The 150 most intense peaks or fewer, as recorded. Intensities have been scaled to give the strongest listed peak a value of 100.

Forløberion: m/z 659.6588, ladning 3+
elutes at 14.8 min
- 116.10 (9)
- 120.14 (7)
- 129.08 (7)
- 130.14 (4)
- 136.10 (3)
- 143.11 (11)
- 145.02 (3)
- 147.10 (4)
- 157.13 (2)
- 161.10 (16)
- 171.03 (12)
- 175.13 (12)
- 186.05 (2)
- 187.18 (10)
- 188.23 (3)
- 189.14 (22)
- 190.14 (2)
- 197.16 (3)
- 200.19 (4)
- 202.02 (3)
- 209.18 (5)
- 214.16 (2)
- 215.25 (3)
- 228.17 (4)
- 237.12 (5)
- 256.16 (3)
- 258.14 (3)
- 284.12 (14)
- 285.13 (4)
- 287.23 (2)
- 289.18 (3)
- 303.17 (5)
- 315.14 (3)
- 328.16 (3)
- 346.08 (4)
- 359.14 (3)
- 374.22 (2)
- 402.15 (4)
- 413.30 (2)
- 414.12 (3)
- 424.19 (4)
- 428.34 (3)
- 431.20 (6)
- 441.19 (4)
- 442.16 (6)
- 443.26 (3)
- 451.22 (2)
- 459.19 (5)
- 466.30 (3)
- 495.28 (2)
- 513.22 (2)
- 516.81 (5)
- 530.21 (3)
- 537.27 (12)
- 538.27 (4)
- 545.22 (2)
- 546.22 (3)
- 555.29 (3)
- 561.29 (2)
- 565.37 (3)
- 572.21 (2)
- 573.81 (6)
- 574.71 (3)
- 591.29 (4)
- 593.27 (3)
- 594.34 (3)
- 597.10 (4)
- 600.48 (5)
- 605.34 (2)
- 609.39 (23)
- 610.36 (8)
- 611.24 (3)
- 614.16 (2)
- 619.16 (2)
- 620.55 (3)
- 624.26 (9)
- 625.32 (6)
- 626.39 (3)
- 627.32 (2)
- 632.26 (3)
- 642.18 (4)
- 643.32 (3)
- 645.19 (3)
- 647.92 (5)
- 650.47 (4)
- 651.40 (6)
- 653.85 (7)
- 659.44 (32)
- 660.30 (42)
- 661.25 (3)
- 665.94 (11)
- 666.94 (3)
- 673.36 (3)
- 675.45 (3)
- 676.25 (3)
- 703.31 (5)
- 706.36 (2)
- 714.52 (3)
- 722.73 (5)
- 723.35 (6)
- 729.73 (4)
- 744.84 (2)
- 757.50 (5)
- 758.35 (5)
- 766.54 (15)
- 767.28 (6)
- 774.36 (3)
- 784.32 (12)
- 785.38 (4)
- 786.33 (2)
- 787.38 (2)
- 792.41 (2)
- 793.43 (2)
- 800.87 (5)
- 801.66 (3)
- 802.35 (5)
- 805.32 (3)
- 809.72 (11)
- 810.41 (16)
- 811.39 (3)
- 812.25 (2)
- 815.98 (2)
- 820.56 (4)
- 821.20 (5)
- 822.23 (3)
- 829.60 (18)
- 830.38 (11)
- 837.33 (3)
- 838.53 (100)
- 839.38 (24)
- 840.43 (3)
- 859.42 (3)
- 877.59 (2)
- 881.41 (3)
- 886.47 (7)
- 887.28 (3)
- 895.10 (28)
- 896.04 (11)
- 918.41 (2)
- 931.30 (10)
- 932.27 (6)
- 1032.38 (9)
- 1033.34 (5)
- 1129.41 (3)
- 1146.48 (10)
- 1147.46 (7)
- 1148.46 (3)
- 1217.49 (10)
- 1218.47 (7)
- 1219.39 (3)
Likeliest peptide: STIGSSNIANTFC(+57.02)SPHKR (prob. 0.99)
Elemental formula: C82H133N27O28S
Monoisotopic mass: 1975.9534 Da
Protein match: Host cell factor (Hcf, Q9V4C8)
Residues: 1476-1493
Species: Drosophila melanogaster
Stretches of unproven order: S1-T2, S6-N7, P15-H16
Assigned peaks:
y1: 175.13
y2: 303.17
y4: 537.27
y5: 624.26
y6: 784.32
y7: 931.30
y8: 1032.38
y9: 1146.48
y10: 1217.49
y10++: 609.39
y11++: 665.94
y13++: 766.54
y14++: 809.72
y15++: 838.53
y16++: 895.10
b2: 189.14
b4: 359.14
b2-H2O: 171.03
b3-H2O: 284.12
a2: 161.10
y4 iso1: 538.27
y6 iso1: 785.38
y7 iso1: 932.27
y8 iso1: 1033.34
y9 iso1: 1147.46
y10 iso1: 1218.47

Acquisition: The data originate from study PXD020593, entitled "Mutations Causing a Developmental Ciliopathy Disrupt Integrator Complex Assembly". The study's record names Drosophila melanogaster and Homo sapiens. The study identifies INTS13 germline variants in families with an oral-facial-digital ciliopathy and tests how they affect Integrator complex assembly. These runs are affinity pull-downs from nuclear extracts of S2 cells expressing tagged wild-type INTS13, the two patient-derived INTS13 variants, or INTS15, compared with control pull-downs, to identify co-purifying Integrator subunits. Proteins were digested with trypsin. The spectra were recorded on Orbitrap Fusion. MS2 resolution: low (0.5 m/z tolerance).